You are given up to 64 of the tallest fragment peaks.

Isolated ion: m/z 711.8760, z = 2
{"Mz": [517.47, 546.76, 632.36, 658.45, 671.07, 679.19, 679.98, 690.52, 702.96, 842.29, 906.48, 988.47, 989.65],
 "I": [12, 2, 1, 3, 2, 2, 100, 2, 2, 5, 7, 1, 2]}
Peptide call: [TMT6plex]-AM[Oxidation]TLEDIQTR
Conf.: 60%
Close rivals: something unlisted 40%
Neutral mass: 1421.737 Da
Peak labels:
517.47	y4+
906.48	b6+
702.96	precursor-H2O++

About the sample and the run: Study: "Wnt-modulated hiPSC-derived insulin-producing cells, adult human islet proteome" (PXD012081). Sampled organism(s): Homo sapiens. Sample conditions: run type: fraction series; material: hiPSC-derived pancreatic endocrine cells and adult pancreatic islets (mixed in TMT pool); extract: basic pH reversed-phase peptide fraction. Protease used: trypsin. Which instrument and fragmentation? Orbitrap Fusion and CID. Fragment tolerance: 0.5 m/z.